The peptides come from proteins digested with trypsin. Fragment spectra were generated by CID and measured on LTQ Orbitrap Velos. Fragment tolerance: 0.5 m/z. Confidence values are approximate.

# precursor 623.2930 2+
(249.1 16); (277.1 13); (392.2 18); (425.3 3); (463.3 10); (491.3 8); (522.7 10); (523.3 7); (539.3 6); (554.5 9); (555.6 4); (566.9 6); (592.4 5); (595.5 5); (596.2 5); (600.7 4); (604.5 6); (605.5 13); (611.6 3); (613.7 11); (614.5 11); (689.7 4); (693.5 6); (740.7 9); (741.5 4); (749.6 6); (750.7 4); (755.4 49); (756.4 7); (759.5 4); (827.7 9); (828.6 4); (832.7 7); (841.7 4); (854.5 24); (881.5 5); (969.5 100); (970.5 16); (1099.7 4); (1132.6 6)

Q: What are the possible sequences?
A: LYDVESNFMK (confident)

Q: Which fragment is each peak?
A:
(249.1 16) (a2); (277.1 13) (b2); (392.2 18) (b3); (425.3 3) (y3); (463.3 10) (a4); (491.3 8) (b4); (522.7 10) (?); (523.3 7) (?); (539.3 6) (y4); (554.5 9) (?); (555.6 4) (?); (566.9 6) (y9²⁺); (592.4 5) (a5); (595.5 5) (?); (596.2 5) (?); (600.7 4) (?); (604.5 6) (?); (605.5 13) (?); (611.6 3) (?); (613.7 11) (?); (614.5 11) (precursor-H2O²⁺); (689.7 4) (?); (693.5 6) (?); (740.7 9) (?); (741.5 4) (?); (749.6 6) (?); (750.7 4) (?); (755.4 49) (y6); (756.4 7) (y6 M+1); (759.5 4) (?); (827.7 9) (?); (828.6 4) (?); (832.7 7) (?); (841.7 4) (?); (854.5 24) (y7); (881.5 5) (?); (969.5 100) (y8); (970.5 16) (y8 M+1); (1099.7 4) (b9); (1132.6 6) (y9)

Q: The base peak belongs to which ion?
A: m/z 969.5: y8, the last 8 residues (DVESNFMK), charge 1+.